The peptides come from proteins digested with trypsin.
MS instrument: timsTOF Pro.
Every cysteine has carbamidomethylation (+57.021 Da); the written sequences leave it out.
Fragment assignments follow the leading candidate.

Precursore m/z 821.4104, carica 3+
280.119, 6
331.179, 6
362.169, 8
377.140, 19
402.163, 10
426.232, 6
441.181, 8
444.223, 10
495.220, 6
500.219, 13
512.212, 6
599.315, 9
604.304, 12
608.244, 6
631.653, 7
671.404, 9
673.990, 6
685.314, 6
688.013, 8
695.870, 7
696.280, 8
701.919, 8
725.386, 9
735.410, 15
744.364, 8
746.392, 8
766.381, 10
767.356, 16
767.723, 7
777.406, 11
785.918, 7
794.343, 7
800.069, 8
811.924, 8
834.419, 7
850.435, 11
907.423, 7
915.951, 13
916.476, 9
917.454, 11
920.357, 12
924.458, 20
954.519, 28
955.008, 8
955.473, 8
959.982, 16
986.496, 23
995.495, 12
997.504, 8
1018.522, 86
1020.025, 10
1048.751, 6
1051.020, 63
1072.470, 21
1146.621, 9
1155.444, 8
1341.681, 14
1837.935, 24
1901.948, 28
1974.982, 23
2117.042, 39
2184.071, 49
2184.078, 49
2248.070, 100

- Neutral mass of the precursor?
  First m/z − 1.00728, then × 3: 2461.209 Da.

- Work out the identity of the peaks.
  362.169 [b3] | 426.232 [b5-CH4SO] | 512.212 [internal AYNY] | 671.404 [y7-CH4SO] | 695.870 [y13^2] | 735.410 [y7] | 777.406 [y14^2] | 800.069 [parent-CH4SO^3] | 834.419 [y15^2] | 850.435 [y8] | 915.951 [y16^2] | 954.519 [y10-CH4SO] | 1018.522 [y10] | 1051.020 [y20^2] | 1072.470 [b10] | 1146.621 [y11] | 1837.935 [y17-CH4SO] | 1901.948 [y17] | 2184.071 [y21-CH4SO] | 2248.070 [y21]

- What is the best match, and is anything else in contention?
  * TLM[Oxidation]GAAAYNYIMKPADSGALIM[Oxidation]K, firm

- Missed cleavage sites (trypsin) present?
  No site was missed.

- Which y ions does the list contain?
  y7, y8, y10, y11, y13, y14, y15, y16, y17, y20 and y21.